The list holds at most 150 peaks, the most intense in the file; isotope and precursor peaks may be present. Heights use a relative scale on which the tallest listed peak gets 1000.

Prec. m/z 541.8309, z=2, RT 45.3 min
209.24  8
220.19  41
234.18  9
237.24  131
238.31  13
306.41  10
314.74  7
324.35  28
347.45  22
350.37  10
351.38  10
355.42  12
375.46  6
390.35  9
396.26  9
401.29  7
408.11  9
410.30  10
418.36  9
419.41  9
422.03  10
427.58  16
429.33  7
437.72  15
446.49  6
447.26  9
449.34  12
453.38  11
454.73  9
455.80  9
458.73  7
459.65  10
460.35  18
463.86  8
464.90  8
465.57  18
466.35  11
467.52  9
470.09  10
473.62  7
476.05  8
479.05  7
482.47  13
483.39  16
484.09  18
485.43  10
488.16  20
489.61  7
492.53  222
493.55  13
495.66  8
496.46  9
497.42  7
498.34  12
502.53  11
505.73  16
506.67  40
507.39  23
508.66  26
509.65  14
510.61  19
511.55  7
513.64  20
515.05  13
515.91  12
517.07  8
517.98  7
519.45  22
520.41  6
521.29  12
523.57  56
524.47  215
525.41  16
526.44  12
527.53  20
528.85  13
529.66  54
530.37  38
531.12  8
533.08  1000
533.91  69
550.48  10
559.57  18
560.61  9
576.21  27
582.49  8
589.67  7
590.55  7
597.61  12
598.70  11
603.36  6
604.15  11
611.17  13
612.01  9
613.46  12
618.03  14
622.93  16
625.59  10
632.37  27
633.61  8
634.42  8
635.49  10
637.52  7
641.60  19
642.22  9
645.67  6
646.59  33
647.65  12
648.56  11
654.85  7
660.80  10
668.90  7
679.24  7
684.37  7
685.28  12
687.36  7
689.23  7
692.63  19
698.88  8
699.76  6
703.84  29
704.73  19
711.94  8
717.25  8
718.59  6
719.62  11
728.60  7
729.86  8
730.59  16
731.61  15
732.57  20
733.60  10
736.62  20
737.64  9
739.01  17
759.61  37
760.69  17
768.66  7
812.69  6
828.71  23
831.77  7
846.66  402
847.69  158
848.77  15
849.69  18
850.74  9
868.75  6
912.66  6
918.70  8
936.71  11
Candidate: VHSLSLVLSK, probability 99%
Molecular formula: C49H87N13O14 | Calculated mass: 1081.6495 Da | Error: -2.1 ppm | Cleavages seen: 6 of 9 | Order not shown by the fragments: L6-V7, L8-K10
Peak identities:
237.24  b2
324.35  b3
347.45  y3
492.53  y9++
507.39  b5-NH3
524.47  b5
525.41  b5 isotope
533.08  precursor-H2O++
646.59  y6
647.65  y6 isotope
759.61  y7
760.69  y7 isotope
828.71  y8-H2O
846.66  y8
847.69  y8 isotope

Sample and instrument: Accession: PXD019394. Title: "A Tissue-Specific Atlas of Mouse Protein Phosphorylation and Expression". Origin (species): Mus musculus. Peptides were generated by digestion with trypsin. For these measurements the instrument was LTQ Orbitrap and fragmentation was done by CID. MS2 resolution: low (0.5 m/z tolerance).